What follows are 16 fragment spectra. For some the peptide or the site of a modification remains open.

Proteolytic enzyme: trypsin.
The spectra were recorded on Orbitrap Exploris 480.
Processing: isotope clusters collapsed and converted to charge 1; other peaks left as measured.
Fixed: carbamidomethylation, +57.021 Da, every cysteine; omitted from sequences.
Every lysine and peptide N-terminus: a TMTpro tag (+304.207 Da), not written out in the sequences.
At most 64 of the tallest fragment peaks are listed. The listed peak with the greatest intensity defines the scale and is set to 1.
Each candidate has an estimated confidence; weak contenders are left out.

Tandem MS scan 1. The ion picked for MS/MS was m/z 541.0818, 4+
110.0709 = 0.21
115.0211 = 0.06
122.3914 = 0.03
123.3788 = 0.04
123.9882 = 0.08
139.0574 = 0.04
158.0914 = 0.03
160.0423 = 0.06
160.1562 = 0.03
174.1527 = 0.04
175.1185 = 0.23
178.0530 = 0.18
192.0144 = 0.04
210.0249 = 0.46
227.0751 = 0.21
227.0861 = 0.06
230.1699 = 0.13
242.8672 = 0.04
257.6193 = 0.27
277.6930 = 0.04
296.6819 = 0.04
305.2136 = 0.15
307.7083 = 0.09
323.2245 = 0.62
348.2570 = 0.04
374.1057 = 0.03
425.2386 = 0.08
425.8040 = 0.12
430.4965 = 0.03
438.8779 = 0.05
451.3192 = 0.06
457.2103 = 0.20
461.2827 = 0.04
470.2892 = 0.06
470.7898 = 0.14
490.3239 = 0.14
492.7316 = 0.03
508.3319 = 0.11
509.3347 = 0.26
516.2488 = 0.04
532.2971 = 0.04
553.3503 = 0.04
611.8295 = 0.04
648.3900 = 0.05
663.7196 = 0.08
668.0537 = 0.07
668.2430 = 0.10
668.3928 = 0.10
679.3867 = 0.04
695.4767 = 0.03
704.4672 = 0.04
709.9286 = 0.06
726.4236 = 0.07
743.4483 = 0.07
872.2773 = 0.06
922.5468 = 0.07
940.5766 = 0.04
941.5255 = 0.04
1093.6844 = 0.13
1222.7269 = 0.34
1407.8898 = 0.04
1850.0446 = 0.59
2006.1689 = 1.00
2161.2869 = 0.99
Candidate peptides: {"LKENEPVEVALRR": 0.99}
Intensity explained: 30%
Bonds covered: 7 of 12
Identified fragments: prec = 2161.2869 | b5 = 1222.7269 | y1 = 175.1185 | tag ion = 305.2136 | b3^2 = 490.3239 | b4 = 1093.6844 | b2^2 = 425.8040 | y5^2 = 307.7083 | y6-17 = 726.4236 | y8-17 = 922.5468 | y6 = 743.4483 | b7^2 = 709.9286 | y8^2 = 470.2892 | y8-18^2 = 461.2827 | y1-17 = 158.0914

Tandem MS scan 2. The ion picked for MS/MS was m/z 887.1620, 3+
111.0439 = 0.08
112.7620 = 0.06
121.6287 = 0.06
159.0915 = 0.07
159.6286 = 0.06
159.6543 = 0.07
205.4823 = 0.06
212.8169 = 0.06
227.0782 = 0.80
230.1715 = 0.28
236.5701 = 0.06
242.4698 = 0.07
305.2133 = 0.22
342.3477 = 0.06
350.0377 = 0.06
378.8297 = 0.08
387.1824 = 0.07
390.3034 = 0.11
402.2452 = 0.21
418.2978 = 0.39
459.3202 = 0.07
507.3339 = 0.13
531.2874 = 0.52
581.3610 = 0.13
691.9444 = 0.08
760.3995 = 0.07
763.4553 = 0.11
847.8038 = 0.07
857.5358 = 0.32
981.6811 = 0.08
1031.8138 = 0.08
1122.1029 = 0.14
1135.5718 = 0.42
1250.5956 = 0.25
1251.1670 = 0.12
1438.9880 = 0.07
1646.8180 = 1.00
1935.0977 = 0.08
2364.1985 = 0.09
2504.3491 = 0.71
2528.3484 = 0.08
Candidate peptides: {"IYKPWLDQTFIDELGGR": 0.90}
Intensity explained: 46%
Bonds covered: 7 of 16
Identified fragments: y14 = 1646.8180 | y5 = 531.2874 | y10 = 1135.5718 | b1 = 418.2978 | y11 = 1250.5956 | tag ion = 305.2133 | y4 = 402.2452 | b3^2 = 507.3339 | b2 = 581.3610 | a1 = 390.3034 | imm(W) = 159.0915

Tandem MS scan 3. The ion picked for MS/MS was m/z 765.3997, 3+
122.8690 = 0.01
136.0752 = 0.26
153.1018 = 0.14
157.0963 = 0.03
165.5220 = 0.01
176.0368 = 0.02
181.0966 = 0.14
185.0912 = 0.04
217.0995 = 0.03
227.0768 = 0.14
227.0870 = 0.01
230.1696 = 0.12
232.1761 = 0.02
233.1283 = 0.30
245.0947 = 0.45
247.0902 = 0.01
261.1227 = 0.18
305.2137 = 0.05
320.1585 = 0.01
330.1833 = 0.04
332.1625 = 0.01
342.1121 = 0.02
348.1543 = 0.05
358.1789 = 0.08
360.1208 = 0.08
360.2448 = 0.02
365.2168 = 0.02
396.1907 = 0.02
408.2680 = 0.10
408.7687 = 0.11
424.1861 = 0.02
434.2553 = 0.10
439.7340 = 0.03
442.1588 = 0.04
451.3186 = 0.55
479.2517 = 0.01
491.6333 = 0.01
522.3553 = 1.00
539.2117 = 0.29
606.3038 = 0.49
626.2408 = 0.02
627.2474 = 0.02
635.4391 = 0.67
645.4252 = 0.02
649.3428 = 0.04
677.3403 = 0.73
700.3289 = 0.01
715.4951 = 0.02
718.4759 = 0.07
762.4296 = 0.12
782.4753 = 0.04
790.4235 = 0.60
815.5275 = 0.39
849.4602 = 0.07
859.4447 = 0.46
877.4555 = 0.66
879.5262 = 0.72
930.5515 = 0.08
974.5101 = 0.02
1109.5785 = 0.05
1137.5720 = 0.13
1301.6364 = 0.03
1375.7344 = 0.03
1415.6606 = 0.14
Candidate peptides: {"EGDAISPYYDPM(ox)IAK": 0.99}
Intensity explained: 89%
Bonds covered: 12 of 14
Identified fragments: y2 = 522.3553 | b4 = 677.3403 | y5 = 879.5262 | y3 = 635.4391 | b6 = 877.4555 | b5 = 790.4235 | y1 = 451.3186 | b3 = 606.3038 | b6-18 = 859.4447 | internal PM(ox) = 245.0947 | y5-64 = 815.5275 | internal PY-28 = 233.1283 | internal PYYD = 539.2117 | imm(Y) = 136.0752 | internal PY = 261.1227 | b10 = 1415.6606 | b8 = 1137.5720 | a5 = 762.4296 | b1 = 434.2553 | internal PM(ox)I = 358.1789 | y6-64 = 930.5515 | internal DPM(ox) = 360.1208 | y4-64 = 718.4759 | a6 = 849.4602 | internal SPY = 348.1543 | a8 = 1109.5785 | tag ion = 305.2137 | internal YYD = 442.1588 | internal SP = 185.0912 | y4 = 782.4753 | a4 = 649.3428 | internal SP-28 = 157.0963 | internal PM(ox)-28 = 217.0995 | b7 = 974.5101 | internal PYY = 424.1861 | internal M(ox)IA = 332.1625

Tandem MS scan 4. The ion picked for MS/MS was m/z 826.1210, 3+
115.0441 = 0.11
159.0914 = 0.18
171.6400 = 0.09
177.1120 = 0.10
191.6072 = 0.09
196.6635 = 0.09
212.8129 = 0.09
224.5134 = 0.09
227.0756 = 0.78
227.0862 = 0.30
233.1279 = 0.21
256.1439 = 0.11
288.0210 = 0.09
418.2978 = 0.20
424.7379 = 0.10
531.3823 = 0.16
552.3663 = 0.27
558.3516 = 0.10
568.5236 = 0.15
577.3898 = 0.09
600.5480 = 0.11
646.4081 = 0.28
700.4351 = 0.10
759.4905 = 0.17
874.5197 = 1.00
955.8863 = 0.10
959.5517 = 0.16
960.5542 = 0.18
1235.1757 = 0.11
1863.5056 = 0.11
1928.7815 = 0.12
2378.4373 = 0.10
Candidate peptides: {"LIDIDPWM(ox)VNPYFTK": 0.99}
Intensity explained: 44%
Bonds covered: 7 of 14
Identified fragments: b5 = 874.5197 | b3 = 646.4081 | y2 = 552.3663 | b1 = 418.2978 | imm(W) = 159.0914 | y5 iso1 = 960.5542 | b4 = 759.4905 | y5 = 959.5517 | b2 = 531.3823

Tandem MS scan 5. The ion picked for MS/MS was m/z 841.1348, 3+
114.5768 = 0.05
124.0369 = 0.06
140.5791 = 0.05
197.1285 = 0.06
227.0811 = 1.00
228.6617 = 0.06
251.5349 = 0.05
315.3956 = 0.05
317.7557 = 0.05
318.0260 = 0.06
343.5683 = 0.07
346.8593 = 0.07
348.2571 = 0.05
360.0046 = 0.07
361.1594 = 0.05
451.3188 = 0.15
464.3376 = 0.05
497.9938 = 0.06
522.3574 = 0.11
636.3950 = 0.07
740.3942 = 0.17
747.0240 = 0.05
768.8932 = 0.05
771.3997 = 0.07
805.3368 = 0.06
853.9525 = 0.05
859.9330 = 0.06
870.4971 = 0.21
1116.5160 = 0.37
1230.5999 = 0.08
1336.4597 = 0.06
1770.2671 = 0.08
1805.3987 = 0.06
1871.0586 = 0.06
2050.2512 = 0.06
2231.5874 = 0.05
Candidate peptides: {"MFSTTEDLLPVISFNAK": 0.90}
Intensity explained: 26%
Bonds covered: 6 of 16
Identified fragments: b7 = 1116.5160 | y5 = 870.4971 | y1 = 451.3188 | y2 = 522.3574 | y3 = 636.3950 | b4 = 771.3997

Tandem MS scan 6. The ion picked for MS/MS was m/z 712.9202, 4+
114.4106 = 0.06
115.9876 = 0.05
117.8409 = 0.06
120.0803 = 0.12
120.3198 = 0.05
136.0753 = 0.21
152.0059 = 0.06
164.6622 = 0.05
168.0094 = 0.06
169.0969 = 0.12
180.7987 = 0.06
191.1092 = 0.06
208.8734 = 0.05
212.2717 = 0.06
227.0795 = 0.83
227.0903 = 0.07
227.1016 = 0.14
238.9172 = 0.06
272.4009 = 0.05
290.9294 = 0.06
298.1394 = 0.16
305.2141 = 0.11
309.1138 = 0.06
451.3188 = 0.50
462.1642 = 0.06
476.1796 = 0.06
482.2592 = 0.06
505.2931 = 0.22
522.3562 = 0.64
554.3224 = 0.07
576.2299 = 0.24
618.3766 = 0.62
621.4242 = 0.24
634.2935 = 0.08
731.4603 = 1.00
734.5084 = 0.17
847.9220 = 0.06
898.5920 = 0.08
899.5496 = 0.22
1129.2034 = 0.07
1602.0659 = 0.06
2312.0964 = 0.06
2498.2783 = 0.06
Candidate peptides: {"AEILPAYEDILTPEALALVAK": 0.90}
Intensity explained: 65%
Bonds covered: 8 of 20
Identified fragments: b4 = 731.4603 | y2 = 522.3562 | b3 = 618.3766 | y1 = 451.3188 | y3 = 621.4242 | internal PAYED = 576.2299 | b2 = 505.2931 | b6 = 899.5496 | imm(Y) = 136.0753 | y4 = 734.5084 | internal PEA = 298.1394 | internal PE = 227.1016 | internal PA = 169.0969 | tag ion = 305.2141 | internal PEALA = 482.2592

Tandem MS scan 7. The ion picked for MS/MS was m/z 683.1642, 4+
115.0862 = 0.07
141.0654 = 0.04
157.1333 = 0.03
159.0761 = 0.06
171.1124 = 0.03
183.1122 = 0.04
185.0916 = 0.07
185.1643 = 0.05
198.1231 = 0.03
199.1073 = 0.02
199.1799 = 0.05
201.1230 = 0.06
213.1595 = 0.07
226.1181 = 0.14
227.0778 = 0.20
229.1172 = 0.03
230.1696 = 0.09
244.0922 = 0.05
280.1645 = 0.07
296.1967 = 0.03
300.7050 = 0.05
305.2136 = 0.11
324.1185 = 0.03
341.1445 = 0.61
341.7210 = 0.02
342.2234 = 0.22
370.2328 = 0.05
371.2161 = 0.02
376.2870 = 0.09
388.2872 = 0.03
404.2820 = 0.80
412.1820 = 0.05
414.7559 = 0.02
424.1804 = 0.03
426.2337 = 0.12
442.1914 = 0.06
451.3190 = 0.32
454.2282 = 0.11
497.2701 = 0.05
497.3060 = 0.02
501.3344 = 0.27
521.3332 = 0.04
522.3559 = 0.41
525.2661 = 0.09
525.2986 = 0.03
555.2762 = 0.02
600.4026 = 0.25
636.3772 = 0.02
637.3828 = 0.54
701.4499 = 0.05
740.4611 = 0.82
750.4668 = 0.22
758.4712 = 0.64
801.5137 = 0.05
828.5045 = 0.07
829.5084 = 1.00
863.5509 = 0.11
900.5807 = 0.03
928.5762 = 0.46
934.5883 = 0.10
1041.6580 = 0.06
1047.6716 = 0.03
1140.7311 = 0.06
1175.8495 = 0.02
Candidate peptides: {"VPVTGAVIVTTPQDIALIDAK": 0.50, "VPVTGAVIVTTPQDIALLDAK": 0.50}
Identified fragments (top candidate): b6 = 829.5084 | b5-18 = 740.4611 | b1 = 404.2820 | b5 = 758.4712 | internal PQD = 341.1445 | y3 = 637.3828 | b7 = 928.5762 | y2 = 522.3559 | y1 = 451.3190 | b2 = 501.3344 | b3 = 600.4026 | y4 = 750.4668 | internal PQ = 226.1181 | internal PVTGA = 426.2337 | y5 = 863.5509 | internal PQDI = 454.2282 | tag ion = 305.2136 | y6 = 934.5883 | a1 = 376.2870 | internal PQDIA = 525.2661 | internal VI = 213.1595 | internal TPQD = 442.1914 | b9 = 1140.7311 | internal VT = 201.1230 | b8 = 1041.6580 | internal TG = 159.0761 | a6 = 801.5137 | internal QD = 244.0922 | b4 = 701.4499 | internal VI-28 = 185.1643 | internal TG-18 = 141.0654 | internal VT-18 = 183.1122 | a7 = 900.5807 | internal AV = 171.1124 | internal DI = 229.1172 | y7 = 1047.6716 | internal PVTGAV = 525.2986 | internal PQ-28 = 198.1231 | internal TP = 199.1073

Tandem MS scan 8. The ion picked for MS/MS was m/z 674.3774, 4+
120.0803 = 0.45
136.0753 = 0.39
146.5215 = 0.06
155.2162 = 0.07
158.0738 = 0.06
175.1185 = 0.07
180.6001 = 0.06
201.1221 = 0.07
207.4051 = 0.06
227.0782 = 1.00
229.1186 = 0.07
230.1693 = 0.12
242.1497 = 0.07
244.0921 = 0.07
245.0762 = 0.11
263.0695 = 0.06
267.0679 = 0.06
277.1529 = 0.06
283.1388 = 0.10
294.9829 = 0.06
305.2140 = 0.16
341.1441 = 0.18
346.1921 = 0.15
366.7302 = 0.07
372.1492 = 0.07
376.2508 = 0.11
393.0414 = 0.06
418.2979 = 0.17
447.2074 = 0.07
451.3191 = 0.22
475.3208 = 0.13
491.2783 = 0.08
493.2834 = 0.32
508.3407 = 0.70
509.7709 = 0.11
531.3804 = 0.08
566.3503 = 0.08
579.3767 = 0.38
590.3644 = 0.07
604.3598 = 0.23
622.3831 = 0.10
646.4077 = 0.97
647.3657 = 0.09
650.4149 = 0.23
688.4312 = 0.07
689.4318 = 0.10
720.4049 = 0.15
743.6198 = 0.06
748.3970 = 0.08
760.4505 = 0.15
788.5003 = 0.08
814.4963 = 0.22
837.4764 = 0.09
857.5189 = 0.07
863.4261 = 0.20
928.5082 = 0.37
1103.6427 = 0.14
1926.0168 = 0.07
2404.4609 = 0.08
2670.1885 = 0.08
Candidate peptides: {"LIDPANGIDAQQDLYLAAGK": 0.90}
Intensity explained: 37%
Bonds covered: 8 of 19
Identified fragments: b3 = 646.4077 | y2 = 508.3407 | imm(Y) = 136.0753 | y3 = 579.3767 | y4 = 650.4149 | y1 = 451.3191 | b5 = 814.4963 | b1 = 418.2979 | tag ion = 305.2140 | internal PAN = 283.1388 | b2 = 531.3804 | internal QQD = 372.1492

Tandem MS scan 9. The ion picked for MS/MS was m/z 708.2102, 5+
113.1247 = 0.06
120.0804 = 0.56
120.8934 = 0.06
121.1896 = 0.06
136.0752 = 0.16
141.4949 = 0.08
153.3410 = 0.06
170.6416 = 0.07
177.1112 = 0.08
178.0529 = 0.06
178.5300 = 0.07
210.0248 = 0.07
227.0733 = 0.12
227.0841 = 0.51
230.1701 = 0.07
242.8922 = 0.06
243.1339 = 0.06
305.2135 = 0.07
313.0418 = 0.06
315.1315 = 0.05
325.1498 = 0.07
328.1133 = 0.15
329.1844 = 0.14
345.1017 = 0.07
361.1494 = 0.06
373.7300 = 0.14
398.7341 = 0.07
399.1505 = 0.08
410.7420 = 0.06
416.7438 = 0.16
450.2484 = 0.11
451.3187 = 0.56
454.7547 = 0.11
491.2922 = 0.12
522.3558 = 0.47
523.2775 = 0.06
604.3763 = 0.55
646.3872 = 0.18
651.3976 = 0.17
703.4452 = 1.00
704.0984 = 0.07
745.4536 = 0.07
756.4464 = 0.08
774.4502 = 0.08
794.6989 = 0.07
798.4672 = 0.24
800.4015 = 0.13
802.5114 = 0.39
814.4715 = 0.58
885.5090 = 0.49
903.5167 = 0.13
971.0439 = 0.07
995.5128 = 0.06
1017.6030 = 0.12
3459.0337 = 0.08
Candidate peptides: {"WLVVPDDAGLQEPDKQILLFEAK": 0.90}
Intensity explained: 47%
Bonds covered: 8 of 22
Identified fragments: b3 = 703.4452 | y1 = 451.3187 | imm(F) = 120.0804 | b2 = 604.3763 | y2 = 522.3558 | b4 = 802.5114 | y4 = 798.4672 | y3 = 651.3976 | internal PDD = 328.1133 | b1 = 491.2922 | internal PDDA = 399.1505 | tag ion = 305.2135

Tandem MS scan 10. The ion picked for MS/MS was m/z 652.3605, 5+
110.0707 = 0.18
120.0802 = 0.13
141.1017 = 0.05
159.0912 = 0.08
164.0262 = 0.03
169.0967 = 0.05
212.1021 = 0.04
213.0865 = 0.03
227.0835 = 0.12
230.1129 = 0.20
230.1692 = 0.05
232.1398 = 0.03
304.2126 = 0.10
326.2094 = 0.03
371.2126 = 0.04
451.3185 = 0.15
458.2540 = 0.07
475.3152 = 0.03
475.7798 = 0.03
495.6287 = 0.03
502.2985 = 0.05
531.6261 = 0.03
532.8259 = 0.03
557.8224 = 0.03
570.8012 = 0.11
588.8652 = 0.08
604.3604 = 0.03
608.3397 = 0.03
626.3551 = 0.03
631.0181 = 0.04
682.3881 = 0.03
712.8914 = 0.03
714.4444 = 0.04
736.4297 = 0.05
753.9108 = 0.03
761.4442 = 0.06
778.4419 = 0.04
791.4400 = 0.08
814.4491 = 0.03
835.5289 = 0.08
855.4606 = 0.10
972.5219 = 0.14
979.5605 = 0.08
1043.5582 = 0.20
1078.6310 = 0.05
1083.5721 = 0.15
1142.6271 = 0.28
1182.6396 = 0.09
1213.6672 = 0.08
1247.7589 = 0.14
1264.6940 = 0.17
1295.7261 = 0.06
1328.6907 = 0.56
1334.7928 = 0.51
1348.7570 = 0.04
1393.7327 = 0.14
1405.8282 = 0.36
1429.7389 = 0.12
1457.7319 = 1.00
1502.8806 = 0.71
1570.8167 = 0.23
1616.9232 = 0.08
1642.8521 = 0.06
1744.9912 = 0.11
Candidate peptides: {"GM(ox)GVIHGAVADELANPASAILDIDRK": 0.98}
Intensity explained: 76%
Bonds covered: 19 of 25
Identified fragments: b12 = 1457.7319 | y11 = 1502.8806 | b11 = 1328.6907 | y9 = 1334.7928 | y10 = 1405.8282 | b9 = 1142.6271 | b13 = 1570.8167 | b8 = 1043.5582 | internal ASA = 230.1129 | imm(H) = 110.0707 | b11-64 = 1264.6940 | y1 = 451.3185 | y8 = 1247.7589 | b7 = 972.5219 | b12-64 = 1393.7327 | a12 = 1429.7389 | y2^2 = 304.2126 | b10 = 1213.6672 | y4 = 835.5289 | y12 = 1616.9232 | y7^2 = 588.8652 | b8-64 = 979.5605 | b6^2 = 458.2540 | internal PA = 169.0967 | internal PA-28 = 141.1017 | b9-64 = 1078.6310 | internal NP = 212.1021 | b5-64 = 714.4444 | b5 = 778.4419 | y5^2 = 475.7798

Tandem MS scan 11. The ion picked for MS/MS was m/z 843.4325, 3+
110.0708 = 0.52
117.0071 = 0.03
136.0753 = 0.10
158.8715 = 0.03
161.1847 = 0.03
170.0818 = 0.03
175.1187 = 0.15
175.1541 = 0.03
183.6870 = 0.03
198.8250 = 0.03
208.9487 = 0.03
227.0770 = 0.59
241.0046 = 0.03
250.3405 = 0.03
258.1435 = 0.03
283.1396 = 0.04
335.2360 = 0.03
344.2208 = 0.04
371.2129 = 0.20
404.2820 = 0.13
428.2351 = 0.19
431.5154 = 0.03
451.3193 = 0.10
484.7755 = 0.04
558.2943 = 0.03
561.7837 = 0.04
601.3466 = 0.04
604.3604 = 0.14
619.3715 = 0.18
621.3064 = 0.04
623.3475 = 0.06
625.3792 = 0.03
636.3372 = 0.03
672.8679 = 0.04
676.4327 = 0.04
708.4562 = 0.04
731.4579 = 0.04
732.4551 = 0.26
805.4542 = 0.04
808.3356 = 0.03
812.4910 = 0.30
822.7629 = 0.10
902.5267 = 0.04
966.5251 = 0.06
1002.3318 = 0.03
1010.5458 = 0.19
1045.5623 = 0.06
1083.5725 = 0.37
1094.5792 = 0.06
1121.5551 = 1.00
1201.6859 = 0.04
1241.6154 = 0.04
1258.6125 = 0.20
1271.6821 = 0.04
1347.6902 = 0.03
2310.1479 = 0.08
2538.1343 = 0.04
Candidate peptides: {"VSQLYDM(ox)IHPNASETFTVR": 0.90}
Intensity explained: 45%
Bonds covered: 8 of 18
Identified fragments: y10 = 1121.5551 | imm(H) = 110.0708 | b4 = 732.4551 | y11 = 1258.6125 | b6 = 1010.5458 | b3 = 619.3715 | y1 = 175.1187 | b1 = 404.2820 | imm(Y) = 136.0753 | y5 = 623.3475 | internal PNA = 283.1396

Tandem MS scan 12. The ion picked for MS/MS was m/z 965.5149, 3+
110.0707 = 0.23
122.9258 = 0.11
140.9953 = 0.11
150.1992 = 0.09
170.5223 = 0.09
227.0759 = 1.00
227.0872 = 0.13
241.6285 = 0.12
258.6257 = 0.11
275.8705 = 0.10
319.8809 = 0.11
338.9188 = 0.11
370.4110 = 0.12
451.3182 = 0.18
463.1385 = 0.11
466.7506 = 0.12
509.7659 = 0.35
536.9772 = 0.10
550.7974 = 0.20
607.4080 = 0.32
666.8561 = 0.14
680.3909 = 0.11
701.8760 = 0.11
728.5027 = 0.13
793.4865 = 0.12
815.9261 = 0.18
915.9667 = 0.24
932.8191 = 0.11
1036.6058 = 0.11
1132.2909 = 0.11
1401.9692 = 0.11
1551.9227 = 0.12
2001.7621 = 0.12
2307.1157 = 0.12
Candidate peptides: {"DFINHSVVNALDEAASNWGVK": 0.90}
Intensity explained: 23%
Bonds covered: 5 of 20
Identified fragments: b6^2 = 509.7659 | y3 = 607.4080 | imm(H) = 110.0707 | y1 = 451.3182 | y4 = 793.4865 | b3 = 680.3909

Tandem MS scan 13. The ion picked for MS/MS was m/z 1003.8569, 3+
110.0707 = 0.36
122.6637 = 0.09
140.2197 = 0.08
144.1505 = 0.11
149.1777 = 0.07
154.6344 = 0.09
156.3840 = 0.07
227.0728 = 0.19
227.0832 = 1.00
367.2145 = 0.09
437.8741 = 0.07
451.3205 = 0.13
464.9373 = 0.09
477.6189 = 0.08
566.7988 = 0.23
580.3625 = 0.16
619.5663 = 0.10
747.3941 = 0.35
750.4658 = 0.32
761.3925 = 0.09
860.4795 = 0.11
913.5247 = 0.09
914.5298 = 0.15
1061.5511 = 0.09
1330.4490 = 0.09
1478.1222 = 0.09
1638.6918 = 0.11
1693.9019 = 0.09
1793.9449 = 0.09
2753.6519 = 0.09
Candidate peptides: {"VNNDLSNAEQVLDQDHYGLEK": 0.90}
Intensity explained: 36%
Bonds covered: 8 of 20
Identified fragments: imm(H) = 110.0707 | b4 = 747.3941 | y4 = 750.4658 | y2 = 580.3625 | y1 = 451.3205 | b5 = 860.4795 | y10^2 = 761.3925 | y5 = 913.5247 | b7 = 1061.5511

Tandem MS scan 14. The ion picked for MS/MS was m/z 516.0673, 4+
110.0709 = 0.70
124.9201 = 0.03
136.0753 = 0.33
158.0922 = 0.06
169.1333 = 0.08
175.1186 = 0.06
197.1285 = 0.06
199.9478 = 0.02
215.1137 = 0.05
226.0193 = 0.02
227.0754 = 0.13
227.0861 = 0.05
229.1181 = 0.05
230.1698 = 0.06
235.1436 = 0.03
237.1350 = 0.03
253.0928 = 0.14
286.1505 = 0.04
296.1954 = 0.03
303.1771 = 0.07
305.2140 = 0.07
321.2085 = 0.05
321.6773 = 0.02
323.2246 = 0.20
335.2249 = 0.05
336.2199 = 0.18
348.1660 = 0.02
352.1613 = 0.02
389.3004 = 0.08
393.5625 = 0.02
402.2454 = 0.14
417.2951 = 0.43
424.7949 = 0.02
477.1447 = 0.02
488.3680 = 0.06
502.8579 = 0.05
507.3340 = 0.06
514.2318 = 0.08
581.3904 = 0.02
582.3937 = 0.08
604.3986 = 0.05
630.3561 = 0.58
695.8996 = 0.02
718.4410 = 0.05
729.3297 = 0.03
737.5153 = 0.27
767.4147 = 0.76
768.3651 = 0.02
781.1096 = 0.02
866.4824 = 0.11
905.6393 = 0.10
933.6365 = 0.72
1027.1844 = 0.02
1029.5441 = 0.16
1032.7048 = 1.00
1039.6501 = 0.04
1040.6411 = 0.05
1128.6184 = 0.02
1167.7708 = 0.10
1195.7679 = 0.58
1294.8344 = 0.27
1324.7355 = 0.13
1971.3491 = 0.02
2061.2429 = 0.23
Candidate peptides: {"KPVVYVHDLVAGR": 0.99}
Intensity explained: 77%
Bonds covered: 9 of 12
Identified fragments: b4 = 1032.7048 | y7 = 767.4147 | b3 = 933.6365 | imm(H) = 110.0709 | b5 = 1195.7679 | y6 = 630.3561 | imm(Y) = 136.0753 | b1 = 737.5153 | b6 = 1294.8344 | prec = 2061.2429 | y9 = 1029.5441 | internal HD = 253.0928 | y4 = 402.2454 | y12 = 1324.7355 | y8 = 866.4824 | a5 = 1167.7708 | a3 = 905.6393 | internal PV-28 = 169.1333 | y3 = 303.1771 | tag ion = 305.2140 | internal PV = 197.1285 | y1-17 = 158.0922 | y1 = 175.1186 | y2-17 = 215.1137 | internal DL = 229.1181 | y3-17 = 286.1505 | internal VH = 237.1350 | internal PVV = 296.1954 | y10 = 1128.6184 | internal VHD = 352.1613

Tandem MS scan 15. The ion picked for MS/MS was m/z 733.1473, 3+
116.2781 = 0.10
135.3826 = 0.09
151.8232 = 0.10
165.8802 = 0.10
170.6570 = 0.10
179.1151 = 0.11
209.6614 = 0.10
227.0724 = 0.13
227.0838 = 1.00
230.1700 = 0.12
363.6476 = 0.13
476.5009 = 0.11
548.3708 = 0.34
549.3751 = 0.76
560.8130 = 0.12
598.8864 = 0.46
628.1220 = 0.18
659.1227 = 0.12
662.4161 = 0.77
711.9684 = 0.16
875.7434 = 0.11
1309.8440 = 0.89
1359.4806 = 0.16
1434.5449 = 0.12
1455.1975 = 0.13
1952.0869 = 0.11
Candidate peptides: {"FKVNVLLIPNK": 0.90}
Intensity explained: 34%
Bonds covered: 4 of 10
Identified fragments: b6 = 1309.8440 | y3 = 662.4161 | b5^2 = 598.8864 | b7^2 = 711.9684

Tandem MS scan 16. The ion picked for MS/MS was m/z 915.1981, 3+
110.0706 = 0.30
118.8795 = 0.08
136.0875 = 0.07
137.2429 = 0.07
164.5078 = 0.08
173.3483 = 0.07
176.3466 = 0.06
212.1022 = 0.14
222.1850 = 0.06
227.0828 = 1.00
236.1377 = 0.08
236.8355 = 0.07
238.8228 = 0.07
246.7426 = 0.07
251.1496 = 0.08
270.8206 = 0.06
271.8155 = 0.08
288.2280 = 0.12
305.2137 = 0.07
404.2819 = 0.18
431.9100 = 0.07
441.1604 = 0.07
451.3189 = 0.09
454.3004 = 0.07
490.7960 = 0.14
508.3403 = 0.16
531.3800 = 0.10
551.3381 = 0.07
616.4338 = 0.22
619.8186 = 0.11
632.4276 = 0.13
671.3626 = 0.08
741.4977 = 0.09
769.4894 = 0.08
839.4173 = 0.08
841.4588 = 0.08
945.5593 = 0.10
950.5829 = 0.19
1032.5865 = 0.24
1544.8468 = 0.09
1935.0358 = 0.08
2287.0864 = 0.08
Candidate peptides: {"VLVVDDSPTEALHLSEILGK": 0.90}
Intensity explained: 30%
Bonds covered: 7 of 19
Identified fragments: imm(H) = 110.0706 | b7 = 1032.5865 | b3 = 616.4338 | y6 = 950.5829 | b1 = 404.2819 | y2 = 508.3403 | b6 = 945.5593 | y1 = 451.3189 | tag ion = 305.2137